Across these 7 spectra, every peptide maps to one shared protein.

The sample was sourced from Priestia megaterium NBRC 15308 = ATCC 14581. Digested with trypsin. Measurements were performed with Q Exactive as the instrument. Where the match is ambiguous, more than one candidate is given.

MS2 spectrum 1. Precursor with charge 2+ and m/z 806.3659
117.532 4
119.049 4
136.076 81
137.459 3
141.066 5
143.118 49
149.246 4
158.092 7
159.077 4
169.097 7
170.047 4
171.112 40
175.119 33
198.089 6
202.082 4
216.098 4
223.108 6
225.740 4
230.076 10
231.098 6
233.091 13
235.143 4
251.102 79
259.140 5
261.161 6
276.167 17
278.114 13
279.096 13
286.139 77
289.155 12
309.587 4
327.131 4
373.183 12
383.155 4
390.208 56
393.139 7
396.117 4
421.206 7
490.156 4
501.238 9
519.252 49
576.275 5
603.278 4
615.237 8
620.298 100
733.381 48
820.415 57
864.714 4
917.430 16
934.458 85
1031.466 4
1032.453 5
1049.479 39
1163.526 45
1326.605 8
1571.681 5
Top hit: VADYNDNSLTENTR - 0.99
Annotated peaks: 175.12 y(1), 276.17 y(2), 390.21 y(3), 519.25 y(4), 620.30 y(5), 733.38 y(6), 820.42 y(7), 934.46 y(8), 1049.48 y(9), 1163.53 y(10), 171.11 b(2), 286.14 b(3), 158.09 y(1)-NH3, 259.14 y(2)-NH3, 373.18 y(3)-NH3, 501.24 y(4)-H2O, 603.28 y(5)-NH3, 917.43 y(8)-NH3, 1031.47 y(9)-H2O, 1032.45 y(9)-NH3, 143.12 a(2), 198.09 int(NT-H2O), 202.08 int(NS), 216.10 int(NT), 230.08 int(ND), 231.10 int(TE), 251.10 int(DY-CO), 278.11 int(YN), 279.10 int(DY), 393.14 int(DYN), 136.08 imm(Y)

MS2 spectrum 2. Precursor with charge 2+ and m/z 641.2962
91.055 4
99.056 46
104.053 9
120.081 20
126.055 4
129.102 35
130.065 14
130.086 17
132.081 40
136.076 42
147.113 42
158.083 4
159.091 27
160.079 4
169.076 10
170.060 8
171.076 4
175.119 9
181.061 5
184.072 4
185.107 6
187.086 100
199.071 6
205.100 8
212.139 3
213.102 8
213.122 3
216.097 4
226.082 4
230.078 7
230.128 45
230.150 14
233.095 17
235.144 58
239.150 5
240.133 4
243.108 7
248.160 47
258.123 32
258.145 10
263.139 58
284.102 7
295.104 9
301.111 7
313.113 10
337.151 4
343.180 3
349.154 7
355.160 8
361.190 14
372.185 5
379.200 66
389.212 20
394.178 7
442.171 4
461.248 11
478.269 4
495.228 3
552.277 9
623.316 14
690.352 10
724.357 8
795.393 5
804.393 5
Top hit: AWNDATAYNQK - 0.99
Annotated peaks: 147.11 y(1), 389.21 y(3), 552.28 y(4), 623.32 y(5), 724.36 y(6), 795.39 y(7), 258.12 b(2), 129.10 y(1)-H2O, 130.09 y(1)-NH3, 258.15 y(2)-NH3, 372.19 y(3)-NH3, 230.13 a(2), 301.11 int(NDA), 136.08 imm(Y), 159.09 imm(W)

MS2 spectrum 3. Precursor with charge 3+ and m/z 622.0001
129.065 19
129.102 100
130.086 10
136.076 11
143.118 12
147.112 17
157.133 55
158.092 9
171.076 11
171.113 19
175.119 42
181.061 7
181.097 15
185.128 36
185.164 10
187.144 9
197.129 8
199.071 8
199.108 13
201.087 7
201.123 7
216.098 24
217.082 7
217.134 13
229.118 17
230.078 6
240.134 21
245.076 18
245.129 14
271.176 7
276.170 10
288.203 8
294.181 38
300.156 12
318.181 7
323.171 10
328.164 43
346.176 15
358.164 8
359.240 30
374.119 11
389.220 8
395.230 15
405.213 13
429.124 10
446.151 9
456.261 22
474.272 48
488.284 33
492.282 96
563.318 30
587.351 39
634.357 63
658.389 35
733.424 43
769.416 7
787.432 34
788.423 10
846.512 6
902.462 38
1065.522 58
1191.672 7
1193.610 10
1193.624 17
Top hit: TNDDVKPFTIVAAPTFK - 0.99
Annotated peaks: 147.11 y(1), 294.18 y(2), 395.23 y(3), 492.28 y(4), 563.32 y(5), 634.36 y(6), 733.42 y(7), 846.51 y(8), 1191.67 y(11), 216.10 b(2), 446.15 b(4), 129.10 y(1)-H2O, 130.09 y(1)-NH3, 276.17 y(2)-H2O, 474.27 y(4)-H2O, 199.07 b(2)-NH3, 429.12 b(4)-NH3, 240.13 int(AAP), 328.16 int(PFT-H2O), 346.18 int(PFT)
Looks chimeric with: IALDEEKYDEAVEALR, charge 3, m/z 621.98; its peaks: 175.12 y(1), 185.13 b(2), 288.20 y(2), 359.24 y(3), 488.28 y(4), 587.35 y(5), 658.39 y(6), 787.43 y(7), 902.46 y(8), 1065.52 y(9), 1193.61 y(10)

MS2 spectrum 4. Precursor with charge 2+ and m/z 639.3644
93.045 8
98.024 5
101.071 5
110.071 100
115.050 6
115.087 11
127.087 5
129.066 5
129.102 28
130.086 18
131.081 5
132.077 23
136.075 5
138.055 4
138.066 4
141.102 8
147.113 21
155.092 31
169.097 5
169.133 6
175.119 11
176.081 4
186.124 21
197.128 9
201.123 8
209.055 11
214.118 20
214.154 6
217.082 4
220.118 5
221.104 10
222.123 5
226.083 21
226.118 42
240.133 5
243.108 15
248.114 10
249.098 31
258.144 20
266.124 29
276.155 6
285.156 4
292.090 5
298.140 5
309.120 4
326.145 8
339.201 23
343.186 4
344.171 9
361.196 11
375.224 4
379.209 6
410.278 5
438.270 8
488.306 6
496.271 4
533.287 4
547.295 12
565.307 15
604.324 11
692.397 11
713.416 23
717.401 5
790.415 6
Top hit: HQLSVPQLVEK - 0.99
Annotated peaks: 147.11 y(1), 276.16 y(2), 375.22 y(3), 488.31 y(4), 713.42 y(6), 266.12 b(2), 379.21 b(3), 565.31 b(5), 790.42 b(7), 129.10 y(1)-H2O, 130.09 y(1)-NH3, 258.14 y(2)-H2O, 248.11 b(2)-H2O, 249.10 b(2)-NH3, 361.20 b(3)-H2O, 547.30 b(5)-H2O, 169.13 int(VP-CO), 197.13 int(VP), 201.12 int(LS), 226.12 int(PQ), 339.20 int(PQL), 438.27 int(VPQL), 101.07 imm(Q), 110.07 imm(H)

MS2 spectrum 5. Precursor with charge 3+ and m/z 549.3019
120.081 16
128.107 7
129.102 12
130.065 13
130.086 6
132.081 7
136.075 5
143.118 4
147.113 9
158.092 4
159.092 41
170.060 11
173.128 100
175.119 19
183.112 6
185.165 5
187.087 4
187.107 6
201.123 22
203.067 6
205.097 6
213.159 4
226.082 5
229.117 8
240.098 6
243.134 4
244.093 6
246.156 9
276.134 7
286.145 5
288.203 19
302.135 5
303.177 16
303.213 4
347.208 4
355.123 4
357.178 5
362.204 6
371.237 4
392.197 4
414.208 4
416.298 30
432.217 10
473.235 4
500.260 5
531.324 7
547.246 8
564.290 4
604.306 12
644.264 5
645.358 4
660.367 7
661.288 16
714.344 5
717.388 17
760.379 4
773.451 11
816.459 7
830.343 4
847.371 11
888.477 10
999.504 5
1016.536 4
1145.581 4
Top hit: FGAVLENVVLNQNTK - 0.99
Annotated peaks: 147.11 y(1), 362.20 y(3), 604.31 y(5), 717.39 y(6), 816.46 y(7), 205.10 b(2), 276.13 b(3), 129.10 y(1)-H2O, 130.09 y(1)-NH3, 473.24 y(4)-NH3, 187.09 b(2)-H2O, 714.34 b(7)-NH3, 120.08 imm(F)
Looks chimeric with: SLSDVEQDLEDIRK, charge 3, m/z 549.61; its peaks: 201.12 b(2), 303.21 y(2), 416.30 y(3), 531.32 y(4), 660.37 y(5), 773.45 y(6), 888.48 y(7), 1016.54 y(8), 1145.58 y(9)

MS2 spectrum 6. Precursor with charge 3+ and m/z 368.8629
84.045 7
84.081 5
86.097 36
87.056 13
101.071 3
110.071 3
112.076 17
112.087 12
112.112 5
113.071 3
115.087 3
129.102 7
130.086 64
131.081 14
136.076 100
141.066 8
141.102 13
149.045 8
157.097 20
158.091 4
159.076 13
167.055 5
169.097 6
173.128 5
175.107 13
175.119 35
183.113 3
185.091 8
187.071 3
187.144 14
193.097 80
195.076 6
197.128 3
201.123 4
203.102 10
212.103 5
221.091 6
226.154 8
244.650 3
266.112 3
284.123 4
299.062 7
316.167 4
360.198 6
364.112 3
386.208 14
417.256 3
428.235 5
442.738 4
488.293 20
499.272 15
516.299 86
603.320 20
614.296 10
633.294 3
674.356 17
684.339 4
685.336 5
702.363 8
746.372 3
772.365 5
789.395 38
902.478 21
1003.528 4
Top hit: TTLSADANRR - 0.99
Annotated peaks: 175.12 y(1), 516.30 y(4), 316.17 y(5)++, 702.36 y(6), 789.40 y(7), 902.48 y(8), 1003.53 y(9), 203.10 b(2), 158.09 y(1)-NH3, 428.24 y(3)-NH3, 499.27 y(4)-NH3, 614.30 y(5)-NH3, 685.34 y(6)-NH3, 772.37 y(7)-NH3, 442.74 y(8)-H2O++, 185.09 b(2)-H2O, 175.11 a(2), 86.10 imm(L/I), 87.06 imm(N), 112.09 imm(R-NH3)

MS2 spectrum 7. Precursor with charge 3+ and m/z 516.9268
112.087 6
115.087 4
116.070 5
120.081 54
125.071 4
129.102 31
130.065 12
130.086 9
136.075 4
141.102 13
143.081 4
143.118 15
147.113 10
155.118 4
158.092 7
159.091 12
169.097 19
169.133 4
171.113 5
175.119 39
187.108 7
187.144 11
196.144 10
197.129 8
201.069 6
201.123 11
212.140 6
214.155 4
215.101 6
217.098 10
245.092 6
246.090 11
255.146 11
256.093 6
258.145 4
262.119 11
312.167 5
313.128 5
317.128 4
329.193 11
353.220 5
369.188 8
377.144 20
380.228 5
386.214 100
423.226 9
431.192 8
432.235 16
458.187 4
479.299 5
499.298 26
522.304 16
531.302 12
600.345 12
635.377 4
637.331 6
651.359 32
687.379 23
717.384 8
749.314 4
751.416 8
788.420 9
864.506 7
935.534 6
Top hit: FNDVASDISTLGGPR - 0.99
Annotated peaks: 175.12 y(1), 329.19 y(3), 386.21 y(4), 499.30 y(5), 600.35 y(6), 687.38 y(7), 262.12 b(2), 377.14 b(3), 749.31 b(7), 158.09 y(1)-NH3, 255.15 y(2)-NH3, 312.17 y(3)-NH3, 369.19 y(4)-NH3, 245.09 b(2)-NH3, 143.12 int(VA-CO), 171.11 int(VA), 187.11 int(DV-CO), 201.12 int(IS), 215.10 int(DV), 258.15 int(VAS), 112.09 imm(R-NH3), 120.08 imm(F)

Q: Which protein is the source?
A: Phosphoenolpyruvate carboxykinase (ATP) (pckA, A0A0B6AZY1).

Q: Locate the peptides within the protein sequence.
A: HQLSVPQLVEK (21-31), TNDDVKPFTIVAAPTFK (147-163), TTLSADANRR (241-250), FGAVLENVVLNQNTK (292-306), VADYNDNSLTENTR (307-320), AWNDATAYNQK (489-499), FNDVASDISTLGGPR (514-528).

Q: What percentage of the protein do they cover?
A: 18% of the protein: 93 of 529 residues.